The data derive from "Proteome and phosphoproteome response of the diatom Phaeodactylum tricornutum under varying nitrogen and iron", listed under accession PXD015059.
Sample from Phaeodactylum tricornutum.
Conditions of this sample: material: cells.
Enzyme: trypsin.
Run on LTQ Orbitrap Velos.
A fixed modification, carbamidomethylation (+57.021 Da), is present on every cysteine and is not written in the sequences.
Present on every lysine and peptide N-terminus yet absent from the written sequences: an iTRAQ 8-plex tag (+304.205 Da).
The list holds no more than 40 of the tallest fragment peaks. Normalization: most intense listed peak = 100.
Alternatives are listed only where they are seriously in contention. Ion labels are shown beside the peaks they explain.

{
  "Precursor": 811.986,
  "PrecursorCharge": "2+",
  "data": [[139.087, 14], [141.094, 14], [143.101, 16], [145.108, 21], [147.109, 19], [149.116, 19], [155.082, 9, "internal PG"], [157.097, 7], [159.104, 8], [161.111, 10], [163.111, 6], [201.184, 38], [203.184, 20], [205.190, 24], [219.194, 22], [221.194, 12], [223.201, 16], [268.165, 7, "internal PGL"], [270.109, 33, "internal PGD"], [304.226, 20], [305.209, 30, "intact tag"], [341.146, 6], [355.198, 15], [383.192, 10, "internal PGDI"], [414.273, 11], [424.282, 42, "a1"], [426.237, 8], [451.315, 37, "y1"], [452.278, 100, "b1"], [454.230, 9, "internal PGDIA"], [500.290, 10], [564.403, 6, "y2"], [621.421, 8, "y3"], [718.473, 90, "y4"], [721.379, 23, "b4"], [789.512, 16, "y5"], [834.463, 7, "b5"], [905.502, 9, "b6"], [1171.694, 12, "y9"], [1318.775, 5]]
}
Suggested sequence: FPGDIAPGLK [confident, 99%]
Calculated mass: 1621.9653 Da | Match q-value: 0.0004 | Precursor neutral mass: 1621.957 Da